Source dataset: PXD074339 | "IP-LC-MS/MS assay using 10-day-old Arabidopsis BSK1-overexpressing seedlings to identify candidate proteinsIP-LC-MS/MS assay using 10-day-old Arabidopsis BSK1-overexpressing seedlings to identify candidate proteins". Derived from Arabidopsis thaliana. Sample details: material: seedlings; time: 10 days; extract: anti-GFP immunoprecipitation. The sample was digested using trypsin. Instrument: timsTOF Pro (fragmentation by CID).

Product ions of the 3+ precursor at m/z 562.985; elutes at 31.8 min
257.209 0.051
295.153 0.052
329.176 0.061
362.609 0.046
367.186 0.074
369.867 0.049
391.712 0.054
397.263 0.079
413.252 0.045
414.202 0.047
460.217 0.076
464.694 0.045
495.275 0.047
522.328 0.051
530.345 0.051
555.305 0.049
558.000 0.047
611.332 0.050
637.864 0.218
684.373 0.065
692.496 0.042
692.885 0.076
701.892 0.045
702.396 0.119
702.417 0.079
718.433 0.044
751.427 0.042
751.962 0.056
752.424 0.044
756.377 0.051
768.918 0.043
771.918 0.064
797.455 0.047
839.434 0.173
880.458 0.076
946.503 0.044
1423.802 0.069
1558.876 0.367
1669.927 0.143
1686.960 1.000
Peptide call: KGVQQAISSAAAFRPR
Probability: 0.90
Mods: none
Theoretical neutral mass: 1685.9325 Da
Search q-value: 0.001
Measured neutral mass: 1685.933 Da
Order not fixed by the main ion series: Q5-R16
What each peak is: precursor = 1686.960, y15 = 1558.876, y12²⁺ = 637.864, y13-H2O²⁺ = 692.885, b4 = 413.252, y13²⁺ = 701.892, y14²⁺ = 751.427